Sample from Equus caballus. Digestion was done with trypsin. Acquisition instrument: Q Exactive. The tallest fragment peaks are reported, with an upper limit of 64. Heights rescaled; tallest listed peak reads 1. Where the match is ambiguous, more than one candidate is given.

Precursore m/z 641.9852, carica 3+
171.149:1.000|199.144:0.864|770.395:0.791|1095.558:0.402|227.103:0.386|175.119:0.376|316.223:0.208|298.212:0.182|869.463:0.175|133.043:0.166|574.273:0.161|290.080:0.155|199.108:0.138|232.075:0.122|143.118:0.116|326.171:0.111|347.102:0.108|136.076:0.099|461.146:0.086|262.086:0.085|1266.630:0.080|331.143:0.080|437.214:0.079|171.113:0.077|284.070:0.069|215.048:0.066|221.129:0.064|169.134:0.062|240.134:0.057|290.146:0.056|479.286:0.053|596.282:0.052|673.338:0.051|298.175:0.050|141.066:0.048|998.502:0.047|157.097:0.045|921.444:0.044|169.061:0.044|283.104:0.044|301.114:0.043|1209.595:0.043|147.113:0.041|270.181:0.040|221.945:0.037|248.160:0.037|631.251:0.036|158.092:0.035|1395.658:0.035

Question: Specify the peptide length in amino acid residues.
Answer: Peptide length = 17 residues.

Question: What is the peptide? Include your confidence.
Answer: VVVAC[Carbamidomethyl]EGNPEVPVHFDR
Estimated confidence: 99%

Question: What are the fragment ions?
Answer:
133.043,immonium C(cam)
143.118,internal VA-CO
158.092,y1-NH3
171.113,internal VA
171.149,a2
175.119,y1
199.108,internal PE-CO
199.144,b2
227.103,internal PE
232.075,internal AC[Carbamidomethyl]
262.086,internal C[Carbamidomethyl]E-CO
270.181,internal VVA
283.104,internal EGN-H2O
290.080,internal C[Carbamidomethyl]E
290.146,y2
298.212,b3
301.114,internal EGN
326.171,internal PEV
331.143,internal VAC[Carbamidomethyl]
347.102,internal C[Carbamidomethyl]EG
437.214,y3
461.146,internal C[Carbamidomethyl]EGN
574.273,y4
596.282,internal PVHFD
673.338,y5
770.395,y6
869.463,y7
998.502,y8
1095.558,y9
1209.595,y10
1266.630,y11
1395.658,y12

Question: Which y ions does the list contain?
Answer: y1, y2, y3, y4, y5, y6, y7, y8, y9, y10, y11 and y12.

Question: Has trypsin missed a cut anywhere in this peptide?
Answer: No.

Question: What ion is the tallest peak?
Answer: The ion observed at m/z 171.149 is a2. It represents the first 2 residues (VV), charge 1+, minus CO.

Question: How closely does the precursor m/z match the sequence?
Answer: By calculation the m/z is 641.9842, which means an error of +1.5 ppm.